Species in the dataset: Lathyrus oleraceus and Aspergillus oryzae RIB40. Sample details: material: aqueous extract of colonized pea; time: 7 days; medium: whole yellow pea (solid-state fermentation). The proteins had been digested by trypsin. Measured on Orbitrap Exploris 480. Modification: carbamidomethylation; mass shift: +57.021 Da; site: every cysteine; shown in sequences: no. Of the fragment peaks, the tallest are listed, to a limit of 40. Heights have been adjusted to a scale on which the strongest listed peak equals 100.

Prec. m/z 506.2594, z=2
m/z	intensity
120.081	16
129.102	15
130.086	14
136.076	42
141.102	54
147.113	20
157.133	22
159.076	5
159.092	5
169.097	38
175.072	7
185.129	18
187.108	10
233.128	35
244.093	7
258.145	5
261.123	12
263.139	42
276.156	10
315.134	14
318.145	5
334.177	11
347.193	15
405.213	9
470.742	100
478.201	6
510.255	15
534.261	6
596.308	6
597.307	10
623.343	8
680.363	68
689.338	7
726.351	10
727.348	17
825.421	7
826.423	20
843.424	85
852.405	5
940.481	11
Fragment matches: 147.113 is y1, 276.156 is y2, 347.193 is y3, 510.255 is y4, 623.343 is y5, 680.363 is y6, 843.424 is y7, 940.481 is y8, 470.742 is y8^2, 169.097 is b2, 129.102 is y1-H2O, 130.086 is y1-NH3, 258.145 is y2-H2O, 825.421 is y7-H2O, 141.102 is a2, 233.128 is int(PY-CO), 261.123 is int(PY), 318.145 is int(PYG), 334.177 is int(YGL), 405.213 is int(GLYA), 136.076 is imm Y
Candidate: APYGLYAEK (high, 99%)
Modifications: none | Formula: C48H70N10O14 | Monoisotopic mass: 1010.5073 Da | Mass error: -3.0 ppm | Explained intensity: 71% | Cleavages seen: 8 of 8